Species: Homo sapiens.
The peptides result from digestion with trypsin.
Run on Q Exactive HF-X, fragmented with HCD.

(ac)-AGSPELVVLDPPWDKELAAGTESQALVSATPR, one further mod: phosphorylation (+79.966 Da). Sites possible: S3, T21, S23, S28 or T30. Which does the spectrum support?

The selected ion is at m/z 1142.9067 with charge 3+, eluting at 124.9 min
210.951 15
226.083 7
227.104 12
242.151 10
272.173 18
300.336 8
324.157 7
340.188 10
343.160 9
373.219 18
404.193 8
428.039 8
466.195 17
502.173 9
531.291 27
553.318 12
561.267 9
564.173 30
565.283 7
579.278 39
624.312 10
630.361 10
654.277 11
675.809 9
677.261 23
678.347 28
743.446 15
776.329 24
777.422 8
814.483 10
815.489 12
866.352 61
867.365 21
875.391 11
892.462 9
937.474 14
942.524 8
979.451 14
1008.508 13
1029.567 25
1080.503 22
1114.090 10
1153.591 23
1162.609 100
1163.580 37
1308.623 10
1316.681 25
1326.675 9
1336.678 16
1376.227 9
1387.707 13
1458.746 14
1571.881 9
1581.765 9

Compatible with b5 at 564.173, y22 2+ at 1162.609 and y13 at 1316.681: S3. Not compatible: T21. For b5 at 564.173, y22 2+ at 1162.609 and y13 at 1316.681, S3 gives a match and placement on S23 gives none. The ion evidence from y5 at 531.291, b5 at 564.173 and y22 2+ at 1162.609 matches a modified S3 and not a modification on S28. Answer: S3 ((ac)-AGS(ph)PELVVLDPPWDKELAAGTESQALVSATPR).

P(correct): 0.99
Fragment matches:
mz,ion
1162.609,y22 2+
579.278,b6-H3PO4
564.173,b5
678.347,b7-H3PO4
531.291,y5
1316.681,y13
1029.567,y10
776.329,b7
1153.591,y22-H2O 2+
677.261,b6
272.173,y2
373.219,y3
466.195,b5-H3PO4
743.446,y7
1458.746,y15
1387.707,y14
227.104,internal-PE
875.391,b8
814.483,y8
624.312,internal-PPWDK
340.188,internal-PEL
630.361,y6
1114.090,y21 2+
777.422,b8-H3PO4
942.524,y9